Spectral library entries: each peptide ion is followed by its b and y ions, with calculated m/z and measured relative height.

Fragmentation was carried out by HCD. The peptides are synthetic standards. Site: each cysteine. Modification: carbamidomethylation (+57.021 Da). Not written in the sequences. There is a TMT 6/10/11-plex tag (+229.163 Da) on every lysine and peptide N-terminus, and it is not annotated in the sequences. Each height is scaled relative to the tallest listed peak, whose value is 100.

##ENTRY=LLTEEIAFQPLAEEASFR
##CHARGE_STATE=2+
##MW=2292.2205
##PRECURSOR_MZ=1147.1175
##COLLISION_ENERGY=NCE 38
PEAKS
343.254 / 100 = b1+
815.471 / 73 = b5+
456.338 / 53 = b2+
999.592 / 38 = b7+
928.555 / 36 = b6+
1019.516 / 36 = y9+
686.429 / 32 = b4+
480.257 / 30 = y4+
557.386 / 27 = b3+
175.119 / 26 = y1+
609.299 / 23 = y5+
1365.680 / 22 = y12+
1146.661 / 17 = b8+
1294.643 / 15 = y11+
1274.719 / 12 = b9+
1478.764 / 11 = y13+
809.379 / 8 = y7+
322.187 / 7 = y2+
409.219 / 7 = y3+
1607.806 / 7 = y14+
738.342 / 5 = y6+
1837.897 / 5 = y16+
1736.849 / 4 = y15+
1950.981 / 3 = y17+
922.463 / 2 = y8+
1484.856 / 1 = b11+
//

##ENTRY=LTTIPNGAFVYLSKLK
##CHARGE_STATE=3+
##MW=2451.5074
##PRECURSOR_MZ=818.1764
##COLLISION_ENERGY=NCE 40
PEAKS
658.434 / 100 = b4+
545.350 / 85 = b3+
933.650 / 39 = y4+
376.276 / 38 = y1+
343.254 / 35 = b1+
1209.797 / 34 = y6+
444.302 / 30 = b2+
997.588 / 27 = b8+
898.048 / 24 = y12++
1046.734 / 24 = y5+
489.360 / 22 = y2+
605.402 / 16 = y6++
846.618 / 13 = y3+
1144.656 / 12 = b9+
926.551 / 11 = b7+
1308.865 / 11 = y7+
467.328 / 9 = y4++
523.871 / 7 = y5++
728.471 / 6 = y8++
1455.934 / 6 = y8+
1795.088 / 6 = y12+
654.936 / 5 = y7++
849.521 / 5 = y11++
869.529 / 5 = b6+
1243.725 / 5 = b10+
792.500 / 4 = y10++
423.812 / 3 = y3++
763.989 / 3 = y9++
1583.993 / 3 = y10+
982.585 / 2 = b14++
1406.788 / 2 = b11+
1698.035 / 2 = y11+
1039.127 / 1 = b15++
1526.971 / 1 = y9+
//

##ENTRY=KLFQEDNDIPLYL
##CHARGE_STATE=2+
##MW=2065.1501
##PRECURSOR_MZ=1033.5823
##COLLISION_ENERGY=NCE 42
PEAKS
724.893 / 100 = b8++
587.428 / 61 = b1+
610.358 / 50 = b6++
295.165 / 42 = y2+
700.512 / 22 = b2+
667.379 / 20 = b7++
1448.779 / 15 = b8+
847.581 / 13 = b3+
975.639 / 9 = b4+
1219.709 / 9 = b6+
505.302 / 4 = y4+
1104.682 / 4 = b5+
1333.752 / 4 = b7+
132.102 / 2 = y1+
408.249 / 1 = y3+
//

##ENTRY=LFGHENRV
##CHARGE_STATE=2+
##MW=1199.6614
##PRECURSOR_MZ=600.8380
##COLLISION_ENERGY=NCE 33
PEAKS
388.230 / 100 = y3+
343.254 / 66 = b1+
858.422 / 62 = y7+
813.446 / 60 = b5+
542.298 / 56 = b7++
711.353 / 26 = y6+
547.344 / 24 = b3+
490.323 / 23 = b2+
684.403 / 23 = b4+
464.248 / 21 = b6++
342.705 / 15 = b4++
407.226 / 12 = b5++
927.489 / 9 = b6+
654.332 / 8 = y5+
517.273 / 7 = y4+
274.187 / 6 = y2+
//

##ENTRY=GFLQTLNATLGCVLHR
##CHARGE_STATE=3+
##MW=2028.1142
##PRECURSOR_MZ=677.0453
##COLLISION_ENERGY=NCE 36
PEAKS
741.382 / 100 = y6+
776.450 / 91 = b5+
675.403 / 78 = b4+
854.466 / 62 = y7+
547.344 / 57 = b3+
955.514 / 57 = y8+
1140.594 / 57 = y10+
175.119 / 40 = y1+
1026.551 / 35 = y9+
889.534 / 32 = b6+
434.260 / 29 = b2+
1003.577 / 16 = b7+
684.361 / 15 = y5+
425.262 / 14 = y3+
524.330 / 13 = y4+
312.178 / 9 = y2+
1074.615 / 9 = b8+
//

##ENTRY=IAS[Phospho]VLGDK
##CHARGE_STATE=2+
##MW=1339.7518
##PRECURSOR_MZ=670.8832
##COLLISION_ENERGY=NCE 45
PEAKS
376.276 / 100 = y1+
343.254 / 68 = b1+
548.324 / 36 = y3+
414.291 / 31 = b2+
661.408 / 19 = y4+
491.303 / 8 = y2+
760.477 / 7 = y5+
//

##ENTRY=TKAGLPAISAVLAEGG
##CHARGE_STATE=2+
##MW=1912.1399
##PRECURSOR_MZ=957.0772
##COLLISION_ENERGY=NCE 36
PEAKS
684.934 / 100 = b10++
649.416 / 89 = b9++
605.900 / 58 = b8++
734.469 / 50 = b11++
929.618 / 17 = b5+
791.011 / 8 = b12++
816.534 / 6 = b4+
1097.708 / 5 = b7+
1210.792 / 4 = b8+
1368.861 / 4 = b10+
688.476 / 3 = b2+
759.513 / 3 = b3+
262.103 / 2 = y3+
333.140 / 2 = y4+
826.529 / 2 = b13++
1297.824 / 2 = b9+
1467.930 / 2 = b11+
133.061 / 1 = y2+
331.218 / 1 = b1+
446.225 / 1 = y5+
//

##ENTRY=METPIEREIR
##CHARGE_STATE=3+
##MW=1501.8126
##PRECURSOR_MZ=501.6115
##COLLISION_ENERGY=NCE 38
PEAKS
288.203 / 100 = y2+
591.301 / 73 = b3+
175.119 / 63 = y1+
490.253 / 59 = b2+
507.291 / 37 = y8++
608.316 / 35 = b8++
287.177 / 32 = y4++
543.794 / 24 = b7++
361.211 / 19 = b1+
456.767 / 17 = y7++
417.246 / 13 = y3+
664.858 / 11 = b9++
571.812 / 9 = y9++
801.438 / 6 = b5+
351.698 / 4 = y5++
930.480 / 4 = b6+
688.354 / 2 = b4+
702.389 / 2 = y5+
912.526 / 2 = y7+
//

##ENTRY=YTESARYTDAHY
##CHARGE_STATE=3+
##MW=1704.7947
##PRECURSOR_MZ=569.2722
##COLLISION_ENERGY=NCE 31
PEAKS
658.820 / 100 = b9++
694.338 / 74 = b10++
762.868 / 8 = b11++
319.140 / 6 = y2+
623.324 / 6 = b3+
390.177 / 5 = y3+
182.081 / 2 = y1+
542.246 / 2 = y9++
469.251 / 1 = b6++
710.356 / 1 = b4+
//

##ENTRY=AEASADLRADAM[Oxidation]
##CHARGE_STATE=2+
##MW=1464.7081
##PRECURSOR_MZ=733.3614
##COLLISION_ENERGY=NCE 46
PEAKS
774.383 / 100 = b6+
430.250 / 43 = b2+
301.207 / 30 = b1+
588.319 / 28 = b4+
501.287 / 23 = b3+
659.356 / 17 = b5+
615.320 / 13 = b10++
166.053 / 10 = y1+
522.288 / 9 = b8++
887.467 / 9 = b7+
237.090 / 3 = y2+
557.806 / 3 = b9++
692.340 / 3 = y6+
//

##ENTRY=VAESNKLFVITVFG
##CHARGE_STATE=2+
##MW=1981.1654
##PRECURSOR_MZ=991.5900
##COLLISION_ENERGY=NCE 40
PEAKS
674.405 / 100 = b8++
600.871 / 59 = b7++
723.940 / 58 = b9++
329.239 / 22 = b1+
780.482 / 19 = b10++
529.318 / 13 = b3+
400.276 / 11 = b2+
223.108 / 8 = y2+
730.393 / 6 = b5+
831.006 / 6 = b11++
1087.651 / 6 = b6+
1200.735 / 5 = b7+
616.350 / 4 = b4+
1347.804 / 4 = b8+
1446.872 / 2 = b9+
//

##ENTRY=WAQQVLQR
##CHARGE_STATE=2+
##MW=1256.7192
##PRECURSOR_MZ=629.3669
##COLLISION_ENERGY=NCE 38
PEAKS
842.484 / 100 = y7+
175.119 / 90 = y1+
743.404 / 72 = b4+
416.250 / 54 = b1+
615.345 / 45 = b3+
487.287 / 35 = b2+
955.556 / 22 = b6+
771.447 / 18 = y6+
303.178 / 12 = y2+
643.389 / 12 = y5+
515.330 / 10 = y4+
//

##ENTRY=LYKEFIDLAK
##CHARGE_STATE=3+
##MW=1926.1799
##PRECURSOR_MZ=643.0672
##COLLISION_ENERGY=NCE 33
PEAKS
684.402 / 100 = b7++
560.397 / 49 = y3+
626.889 / 44 = b6++
570.347 / 40 = b5++
496.813 / 31 = b4++
675.424 / 29 = y4+
447.313 / 23 = y2+
792.974 / 19 = y9++
376.276 / 17 = y1+
343.254 / 16 = b1+
740.944 / 16 = b8++
788.508 / 10 = y5+
776.463 / 9 = b9++
432.291 / 7 = b3++
711.442 / 7 = y8++
935.576 / 7 = y6+
506.318 / 4 = b2+
1064.619 / 2 = y7+
//